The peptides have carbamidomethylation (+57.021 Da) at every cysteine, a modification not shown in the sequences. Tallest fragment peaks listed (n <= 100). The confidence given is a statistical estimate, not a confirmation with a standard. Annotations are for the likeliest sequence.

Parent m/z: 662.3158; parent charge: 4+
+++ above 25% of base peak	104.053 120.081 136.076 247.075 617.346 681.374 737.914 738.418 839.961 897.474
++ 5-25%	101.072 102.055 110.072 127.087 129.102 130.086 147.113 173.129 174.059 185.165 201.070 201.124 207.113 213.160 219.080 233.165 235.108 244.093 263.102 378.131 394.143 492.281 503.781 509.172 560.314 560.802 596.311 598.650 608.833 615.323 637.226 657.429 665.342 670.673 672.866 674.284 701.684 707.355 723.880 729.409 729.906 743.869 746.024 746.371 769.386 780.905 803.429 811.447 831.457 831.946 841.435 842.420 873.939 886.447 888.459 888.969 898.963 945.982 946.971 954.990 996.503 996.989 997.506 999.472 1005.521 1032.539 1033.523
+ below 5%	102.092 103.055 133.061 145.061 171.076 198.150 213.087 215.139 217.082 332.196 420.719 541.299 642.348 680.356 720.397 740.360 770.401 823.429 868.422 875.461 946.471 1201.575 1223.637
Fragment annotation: 133.061 (y1 +N); 503.781 (y8^2+); 560.802 (y9^2+ +N); 617.346 (y10^2+ +L); 681.374 (y11^2+ +Q); 737.914 (y12^2+ +L); 492.281 (y12^3+); 811.447 (y13^2+ +F); 541.299 (y13^3+); 839.961 (y14^2+ +G); 560.314 (y14^3+); 897.474 (y15^2+ +N[+0.9840]); 598.650 (y15^3+); 954.990 (y16^2+ +D); 1005.521 (y17^2+ +T); 670.673 (y17^3+); 247.075 (b2 +MD); 394.143 (b3 +F); 509.172 (b4 +D); 637.226 (b5 +Q); 244.093 (y2-H2O); 596.311 (y5-H2O); 608.833 (y10-NH3^2+); 672.866 (y11-NH3^2+); 729.409 (y12-NH3^2+); 831.457 (y14-NH3^2+); 888.459 (y15-H2O^2+); 888.969 (y15-NH3^2+); 945.982 (y16-H2O^2+); 946.471 (y16-NH3^2+); 996.503 (y17-H2O^2+); 996.989 (y17-NH3^2+); 219.080 (a2); 217.082 (TD internal); 235.108 (DF-CO internal); 263.102 (DF internal); 378.131 (DFD internal); 101.072 (Imm-Q); 102.055 (Imm-E); 104.053 (Imm-M); 110.072 (Imm-H); 120.081 (Imm-F); 729.906 (y12-NH3^2+ M+1); 738.418 (y12^2+ M+1)
Best hit: MDFDQTDN[+0.9840]GFLQLNHVRVPREN [very high, 99%]
PTMs: deamidation on N8; Molecular formula: C113H172N34O38S; Calculated monoisotopic mass: 2645.2292 Da; Error: +1.8 ppm; Matched intensity: 66%; Backbone bonds with an ion: 14 of 21; Source protein: Peroxisomal acyl-coenzyme A oxidase 2 (ACOX2, Q99424); Position in protein: 245-266; Organism: Homo sapiens; Neutral mass: 2645.234 Da

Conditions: Origin (species): Homo sapiens. Sample details: method: Q Exactive, LC-MS/MS. Fragmentation type: HCD.